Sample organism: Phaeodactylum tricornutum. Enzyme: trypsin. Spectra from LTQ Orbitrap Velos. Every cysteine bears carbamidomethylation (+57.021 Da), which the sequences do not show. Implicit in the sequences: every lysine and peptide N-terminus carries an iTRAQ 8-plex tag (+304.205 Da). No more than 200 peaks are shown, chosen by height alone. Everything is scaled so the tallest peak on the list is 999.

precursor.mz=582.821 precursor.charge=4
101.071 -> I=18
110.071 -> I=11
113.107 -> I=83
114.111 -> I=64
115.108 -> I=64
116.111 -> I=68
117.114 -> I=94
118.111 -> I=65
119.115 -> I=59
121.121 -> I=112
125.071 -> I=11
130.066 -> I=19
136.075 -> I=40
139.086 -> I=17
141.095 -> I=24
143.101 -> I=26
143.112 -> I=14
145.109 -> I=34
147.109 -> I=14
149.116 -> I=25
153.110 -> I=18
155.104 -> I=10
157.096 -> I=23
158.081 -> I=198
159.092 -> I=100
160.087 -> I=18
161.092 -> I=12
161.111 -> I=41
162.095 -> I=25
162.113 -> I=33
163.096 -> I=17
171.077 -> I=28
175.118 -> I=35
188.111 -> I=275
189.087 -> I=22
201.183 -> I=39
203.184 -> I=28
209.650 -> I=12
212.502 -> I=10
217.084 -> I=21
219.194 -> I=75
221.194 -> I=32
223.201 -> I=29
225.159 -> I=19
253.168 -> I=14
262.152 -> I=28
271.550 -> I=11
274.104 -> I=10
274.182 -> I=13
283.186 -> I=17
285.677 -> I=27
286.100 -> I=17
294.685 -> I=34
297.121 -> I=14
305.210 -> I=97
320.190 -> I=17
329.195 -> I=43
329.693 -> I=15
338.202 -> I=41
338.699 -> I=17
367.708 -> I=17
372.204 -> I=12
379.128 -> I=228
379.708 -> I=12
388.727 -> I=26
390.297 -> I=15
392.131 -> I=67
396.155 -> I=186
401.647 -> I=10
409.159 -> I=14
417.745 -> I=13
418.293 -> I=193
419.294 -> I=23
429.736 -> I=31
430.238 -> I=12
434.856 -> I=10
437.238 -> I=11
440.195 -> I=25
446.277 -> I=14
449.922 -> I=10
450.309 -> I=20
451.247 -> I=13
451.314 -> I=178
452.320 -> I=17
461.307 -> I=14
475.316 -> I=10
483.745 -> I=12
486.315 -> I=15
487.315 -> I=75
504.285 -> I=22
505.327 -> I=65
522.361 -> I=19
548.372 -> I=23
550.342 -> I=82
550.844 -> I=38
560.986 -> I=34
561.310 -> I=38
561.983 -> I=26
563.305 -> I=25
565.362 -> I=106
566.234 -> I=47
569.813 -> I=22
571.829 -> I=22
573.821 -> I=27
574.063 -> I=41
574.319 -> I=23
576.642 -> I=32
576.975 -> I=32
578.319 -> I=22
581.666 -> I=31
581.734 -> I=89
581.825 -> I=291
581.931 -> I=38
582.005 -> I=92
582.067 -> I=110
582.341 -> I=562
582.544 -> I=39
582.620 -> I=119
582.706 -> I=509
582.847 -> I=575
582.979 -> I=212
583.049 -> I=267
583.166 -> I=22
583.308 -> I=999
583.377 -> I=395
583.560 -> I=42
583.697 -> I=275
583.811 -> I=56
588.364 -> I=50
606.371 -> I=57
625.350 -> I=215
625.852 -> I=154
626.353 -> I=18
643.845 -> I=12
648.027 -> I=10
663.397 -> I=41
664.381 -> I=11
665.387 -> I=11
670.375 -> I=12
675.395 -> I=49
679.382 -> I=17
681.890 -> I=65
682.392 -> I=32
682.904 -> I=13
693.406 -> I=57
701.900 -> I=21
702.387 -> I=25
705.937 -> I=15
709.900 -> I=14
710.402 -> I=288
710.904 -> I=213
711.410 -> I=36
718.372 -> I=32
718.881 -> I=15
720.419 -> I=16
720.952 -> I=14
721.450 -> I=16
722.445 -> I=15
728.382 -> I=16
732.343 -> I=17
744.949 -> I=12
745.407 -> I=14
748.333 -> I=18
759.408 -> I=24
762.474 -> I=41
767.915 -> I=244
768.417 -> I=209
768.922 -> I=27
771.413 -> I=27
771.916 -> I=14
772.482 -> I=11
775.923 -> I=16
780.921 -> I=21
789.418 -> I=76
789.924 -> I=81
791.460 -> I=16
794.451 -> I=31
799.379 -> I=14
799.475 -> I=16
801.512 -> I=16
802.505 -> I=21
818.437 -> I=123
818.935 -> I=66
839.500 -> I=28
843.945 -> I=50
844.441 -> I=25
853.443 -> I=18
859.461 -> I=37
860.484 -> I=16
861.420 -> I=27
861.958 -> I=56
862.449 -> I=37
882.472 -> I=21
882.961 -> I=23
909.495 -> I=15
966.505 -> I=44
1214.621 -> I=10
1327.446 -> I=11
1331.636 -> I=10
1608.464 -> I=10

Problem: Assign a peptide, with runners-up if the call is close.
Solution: LSTSTDGISRPSAWNK 0.99

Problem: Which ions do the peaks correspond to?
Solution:
113.107 reporter
114.111 reporter
115.108 reporter
116.111 reporter
117.114 reporter
118.111 reporter
119.115 reporter
121.121 reporter
159.092 imm W
161.092 int. ST-CO
171.077 int. ST-H2O
189.087 int. ST
274.104 int. TDG
283.186 y2^2
305.210 tag ion
367.708 y3-NH3^2
390.297 a1
418.293 b1
419.294 b1 13C
451.314 y1
452.320 y1 13C
487.315 b2-H2O
505.327 b2
565.362 y2
578.319 parent-H2O^4
588.364 b3-H2O
606.371 b3
625.350 y8^2
625.852 y8^2 13C
626.353 y8^2 13C2
675.395 b4-H2O
681.890 y9^2
682.392 y9^2 13C
693.406 b4
701.900 y10-NH3^2
710.402 b11^2
710.904 b11^2 13C
711.410 b11^2 13C2
759.408 y11-NH3^2
767.915 y11^2
768.417 y11^2 13C
768.922 y11^2 13C2
780.921 b13-NH3^2
789.418 b13^2
789.924 b13^2 13C
794.451 b5
818.437 y12^2
818.935 y12^2 13C
853.443 y13-NH3^2
861.958 y13^2
882.472 b14^2
909.495 b6
966.505 b7

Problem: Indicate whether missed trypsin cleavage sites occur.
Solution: Zero missed sites.

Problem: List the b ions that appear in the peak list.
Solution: b1, b2, b3, b4, b5, b6, b7, b11, b13 and b14.

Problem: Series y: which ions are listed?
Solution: y1, y2, y8, y9, y11, y12 and y13.